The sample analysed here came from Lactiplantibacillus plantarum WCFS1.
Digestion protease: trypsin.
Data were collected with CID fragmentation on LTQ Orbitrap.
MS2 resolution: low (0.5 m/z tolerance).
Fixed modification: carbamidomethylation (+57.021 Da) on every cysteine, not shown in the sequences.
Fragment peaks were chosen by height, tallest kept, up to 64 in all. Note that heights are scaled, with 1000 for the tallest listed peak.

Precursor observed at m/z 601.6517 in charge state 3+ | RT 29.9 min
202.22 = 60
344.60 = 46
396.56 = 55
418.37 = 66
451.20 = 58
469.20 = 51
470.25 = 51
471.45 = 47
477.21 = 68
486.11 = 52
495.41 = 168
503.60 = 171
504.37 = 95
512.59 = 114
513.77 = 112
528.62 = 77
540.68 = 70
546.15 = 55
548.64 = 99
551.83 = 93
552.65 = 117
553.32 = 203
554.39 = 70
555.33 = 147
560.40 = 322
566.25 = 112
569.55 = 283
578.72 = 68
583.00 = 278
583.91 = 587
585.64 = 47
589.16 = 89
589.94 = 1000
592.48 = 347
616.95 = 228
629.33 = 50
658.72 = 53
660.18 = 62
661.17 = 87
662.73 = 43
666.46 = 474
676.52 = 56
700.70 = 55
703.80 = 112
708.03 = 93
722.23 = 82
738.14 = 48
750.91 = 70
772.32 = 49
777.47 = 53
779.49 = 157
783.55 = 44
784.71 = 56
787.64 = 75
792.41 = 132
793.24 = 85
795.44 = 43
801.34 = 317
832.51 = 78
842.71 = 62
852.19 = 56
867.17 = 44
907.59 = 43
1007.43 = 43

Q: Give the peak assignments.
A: 553.32 y_5 | 666.46 y_6 | 779.49 y_7 | 907.59 y_8 | 700.70 y_12^2 | 750.91 y_13^2 | 801.34 y_14^2 | 202.22 b_2 | 512.59 b_9^2 | 569.55 b_10^2 | 676.52 b_12^2 | 629.33 b_6-NH3 | 560.40 b_10-H2O^2 | 616.95 b_11-H2O^2 | 792.41 b_7-NH3 or y_14-H2O^2 | 554.39 y_5 iso1

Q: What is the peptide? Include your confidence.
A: SNTTNKYSQILTFSAK
How sure: 99%
Not ruled out: none in contention